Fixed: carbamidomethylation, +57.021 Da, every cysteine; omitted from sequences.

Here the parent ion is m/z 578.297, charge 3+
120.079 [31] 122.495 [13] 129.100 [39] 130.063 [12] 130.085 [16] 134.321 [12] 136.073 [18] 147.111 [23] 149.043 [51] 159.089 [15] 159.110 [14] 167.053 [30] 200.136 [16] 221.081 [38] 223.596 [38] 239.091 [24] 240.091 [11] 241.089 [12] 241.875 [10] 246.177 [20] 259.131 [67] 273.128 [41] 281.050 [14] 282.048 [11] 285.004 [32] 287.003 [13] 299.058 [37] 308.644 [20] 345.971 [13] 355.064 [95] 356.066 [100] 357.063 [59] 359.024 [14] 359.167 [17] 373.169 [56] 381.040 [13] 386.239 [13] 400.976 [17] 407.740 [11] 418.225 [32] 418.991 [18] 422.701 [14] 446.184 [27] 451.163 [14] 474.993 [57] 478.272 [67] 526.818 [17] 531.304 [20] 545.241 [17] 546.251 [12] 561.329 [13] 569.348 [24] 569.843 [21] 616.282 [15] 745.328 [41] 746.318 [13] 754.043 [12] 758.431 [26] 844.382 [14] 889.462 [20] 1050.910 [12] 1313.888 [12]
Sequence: HGHNVAEVMNLIGDVK
Estimated confidence: 0.99
PTMs: none; Elemental formula: C74H121N23O23S; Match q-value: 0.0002; Order not fixed by the main ion series: H1-N4, G13-D14
Fragment annotation: b7++ = 373.169; b5++ = 273.128; b7+ = 745.328; y1-H2O+ = 129.100; b4++ = 223.596; y4+ = 418.225; b4+ = 446.184; y7+ = 758.431; y1+ = 147.111; b6++ = 308.644; y5+ = 531.304; y2+ = 246.177; y8+ = 889.462; b10++ = 545.241; y1-NH3+ = 130.085; b6+ = 616.282; b8++ = 422.701

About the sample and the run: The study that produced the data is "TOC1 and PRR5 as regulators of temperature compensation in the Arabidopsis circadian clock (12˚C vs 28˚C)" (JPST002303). Species of origin: Arabidopsis thaliana. Proteolytic enzyme: trypsin. Spectra were recorded on Orbitrap Exploris 480 using HCD fragmentation.